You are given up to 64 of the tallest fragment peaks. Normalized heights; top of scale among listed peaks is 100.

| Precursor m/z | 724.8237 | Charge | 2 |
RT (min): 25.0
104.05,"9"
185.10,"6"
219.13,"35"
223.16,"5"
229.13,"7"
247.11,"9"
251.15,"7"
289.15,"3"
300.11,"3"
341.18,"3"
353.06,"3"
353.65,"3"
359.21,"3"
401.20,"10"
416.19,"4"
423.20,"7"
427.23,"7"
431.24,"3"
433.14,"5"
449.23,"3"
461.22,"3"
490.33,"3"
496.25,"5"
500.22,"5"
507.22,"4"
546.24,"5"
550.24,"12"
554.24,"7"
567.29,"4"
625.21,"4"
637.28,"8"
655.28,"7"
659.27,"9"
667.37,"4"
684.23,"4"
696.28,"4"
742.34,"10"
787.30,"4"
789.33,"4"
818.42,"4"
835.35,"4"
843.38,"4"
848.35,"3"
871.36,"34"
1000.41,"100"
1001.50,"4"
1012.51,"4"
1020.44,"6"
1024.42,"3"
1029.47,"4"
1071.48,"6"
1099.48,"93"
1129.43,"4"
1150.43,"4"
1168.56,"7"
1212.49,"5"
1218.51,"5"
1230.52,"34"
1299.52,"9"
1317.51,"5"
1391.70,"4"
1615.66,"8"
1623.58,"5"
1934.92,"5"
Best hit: HLGDMTSEEVMSL
Assignment confidence: confident
Modified residues: none
Molecular formula: C59H97N15O23S2
Calculated monoisotopic mass: 1447.6323 Da
Error: +0.4 ppm
Bonds covered: 10 of 12
Precursor neutral mass: 1447.633 Da
Order not shown by the fragments: H1-L2, G3-D4
Marked peaks:
104.05,"9" = immonium M
185.10,"6" = unassigned
219.13,"35" = y2
223.16,"5" = a2
229.13,"7" = unassigned
247.11,"9" = unassigned
251.15,"7" = b2
289.15,"3" = unassigned
300.11,"3" = unassigned
341.18,"3" = unassigned
353.06,"3" = unassigned
353.65,"3" = unassigned
359.21,"3" = unassigned
401.20,"10" = unassigned
416.19,"4" = unassigned
423.20,"7" = b4
427.23,"7" = unassigned
431.24,"3" = y4-18
433.14,"5" = unassigned
449.23,"3" = y4
461.22,"3" = unassigned
490.33,"3" = unassigned
496.25,"5" = unassigned
500.22,"5" = unassigned
507.22,"4" = unassigned
546.24,"5" = unassigned
550.24,"12" = b10^2
554.24,"7" = b5
567.29,"4" = unassigned
625.21,"4" = unassigned
637.28,"8" = b6-18
655.28,"7" = b6
659.27,"9" = b12^2
667.37,"4" = unassigned
684.23,"4" = unassigned
696.28,"4" = unassigned
742.34,"10" = b7
787.30,"4" = unassigned
789.33,"4" = unassigned
818.42,"4" = unassigned
835.35,"4" = unassigned
843.38,"4" = unassigned
848.35,"3" = unassigned
871.36,"34" = b8
1000.41,"100" = b9
1001.50,"4" = unassigned
1012.51,"4" = unassigned
1020.44,"6" = unassigned
1024.42,"3" = unassigned
1029.47,"4" = unassigned
1071.48,"6" = a10
1099.48,"93" = b10
1129.43,"4" = unassigned
1150.43,"4" = unassigned
1168.56,"7" = unassigned
1212.49,"5" = b11-18
1218.51,"5" = unassigned
1230.52,"34" = b11
1299.52,"9" = b12-18
1317.51,"5" = b12
1391.70,"4" = unassigned
1615.66,"8" = unassigned
1623.58,"5" = unassigned
1934.92,"5" = unassigned

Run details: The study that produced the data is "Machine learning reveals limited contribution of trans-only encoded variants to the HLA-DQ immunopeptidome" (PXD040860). Organism of origin: Homo sapiens. Sample details: run type: fraction series; strain: IHW09093; material: HLA-homozygous B lymphoblastoid cells; medium: RPMI with 15% fetal bovine serum and sodium pyruvate; extract: HLA-DQ-bound peptides (SPVL3 antibody affinity eluate); fraction: RP-HPLC fraction 22. Enzyme field: none; sample not digested. Instrument | TripleTOF 5600.